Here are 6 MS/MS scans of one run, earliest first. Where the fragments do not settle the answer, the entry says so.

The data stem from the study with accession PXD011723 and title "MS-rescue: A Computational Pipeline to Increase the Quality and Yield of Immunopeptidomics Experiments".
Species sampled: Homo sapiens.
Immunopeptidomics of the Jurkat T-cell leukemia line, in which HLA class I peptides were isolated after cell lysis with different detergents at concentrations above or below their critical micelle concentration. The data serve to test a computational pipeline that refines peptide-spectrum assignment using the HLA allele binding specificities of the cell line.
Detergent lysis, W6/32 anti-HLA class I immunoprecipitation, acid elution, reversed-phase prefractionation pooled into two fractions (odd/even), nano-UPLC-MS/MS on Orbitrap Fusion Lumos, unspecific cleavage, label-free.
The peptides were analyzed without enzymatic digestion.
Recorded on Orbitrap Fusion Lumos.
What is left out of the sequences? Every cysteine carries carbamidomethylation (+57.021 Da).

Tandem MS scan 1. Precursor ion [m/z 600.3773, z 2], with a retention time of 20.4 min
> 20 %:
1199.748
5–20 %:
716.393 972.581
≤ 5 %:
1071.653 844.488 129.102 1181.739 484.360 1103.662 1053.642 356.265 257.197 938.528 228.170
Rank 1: KVKKPATAAGTK
Match probability: 90%
What each peak is: [(129.10, "y1-H2O+"), (228.17, "b2+"), (356.27, "b3+"), (484.36, "b4+"), (716.39, "y8+"), (844.49, "y9+"), (972.58, "y10+"), (1053.64, "b11+"), (1071.65, "y11+"), (1199.75, "precursor+")]

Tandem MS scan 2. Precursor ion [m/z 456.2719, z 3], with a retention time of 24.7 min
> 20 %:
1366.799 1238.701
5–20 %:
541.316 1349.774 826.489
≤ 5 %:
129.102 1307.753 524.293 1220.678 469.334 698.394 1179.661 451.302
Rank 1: RLRDPAQQVRK
Match probability: 60%
Other candidates: something unlisted (confidence 40%)
What each peak is: [(129.10, "y1-H2O+"), (524.29, "b4-NH3+"), (541.32, "b4+"), (826.49, "y7+"), (1220.68, "b10+"), (1366.80, "precursor+")]

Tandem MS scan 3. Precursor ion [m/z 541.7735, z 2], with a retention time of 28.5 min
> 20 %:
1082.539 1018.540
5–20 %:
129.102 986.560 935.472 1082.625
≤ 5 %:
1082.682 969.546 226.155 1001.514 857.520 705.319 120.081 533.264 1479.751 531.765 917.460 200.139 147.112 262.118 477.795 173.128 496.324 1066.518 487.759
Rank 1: no reliable match

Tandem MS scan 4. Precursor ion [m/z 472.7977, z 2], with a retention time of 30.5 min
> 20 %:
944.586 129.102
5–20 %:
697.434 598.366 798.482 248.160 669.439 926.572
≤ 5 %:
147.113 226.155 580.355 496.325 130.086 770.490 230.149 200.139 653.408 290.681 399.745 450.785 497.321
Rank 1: AIRSVAVTK
Match probability: 80%
Other candidates: something unlisted (confidence 20%)
What each peak is: [(129.10, "y1-H2O+"), (130.09, "y1-NH3+"), (147.11, "y1+"), (230.15, "y2-H2O+"), (248.16, "y2+"), (290.68, "b6-H2O++"), (399.75, "b8++"), (580.36, "b6-H2O+"), (598.37, "b6+"), (669.44, "a7+"), (697.43, "b7+"), (770.49, "a8+"), (798.48, "b8+"), (944.59, "precursor+")]

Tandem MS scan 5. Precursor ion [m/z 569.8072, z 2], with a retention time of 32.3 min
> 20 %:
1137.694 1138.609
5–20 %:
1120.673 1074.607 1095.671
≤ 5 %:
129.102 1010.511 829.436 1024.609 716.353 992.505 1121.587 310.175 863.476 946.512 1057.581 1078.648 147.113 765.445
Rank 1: KM[Oxidation]GFHVIYK
Match probability: 90%
What each peak is: [(129.10, "y1-H2O+"), (147.11, "y1+"), (310.18, "y2+"), (716.35, "b6+"), (765.45, "b7-CH4SO+"), (829.44, "b7+"), (863.48, "y7+"), (946.51, "y8-CH4SO+"), (992.51, "b8+"), (1010.51, "y8+"), (1138.61, "precursor+")]

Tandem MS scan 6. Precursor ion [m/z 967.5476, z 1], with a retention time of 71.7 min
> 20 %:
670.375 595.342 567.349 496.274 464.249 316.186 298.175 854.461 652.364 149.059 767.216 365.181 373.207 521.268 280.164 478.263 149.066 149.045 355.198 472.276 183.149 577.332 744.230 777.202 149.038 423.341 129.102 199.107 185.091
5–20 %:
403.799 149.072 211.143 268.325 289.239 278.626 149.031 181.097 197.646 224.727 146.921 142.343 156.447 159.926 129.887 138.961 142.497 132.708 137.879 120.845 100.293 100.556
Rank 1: LPSPTVGPSL
Match probability: 99%
What each peak is: [(181.10, "int. PT-H2O"), (183.15, "a2+"), (185.09, "int. PS"), (199.11, "int. PT"), (211.14, "b2+"), (298.18, "b3+"), (316.19, "y3+"), (355.20, "y4-H2O+"), (373.21, "y4+"), (472.28, "y5+"), (478.26, "b5-H2O+"), (496.27, "b5+"), (567.35, "a6+"), (577.33, "b6-H2O+"), (595.34, "b6+"), (652.36, "b7+"), (670.38, "y7+"), (854.46, "y9+")]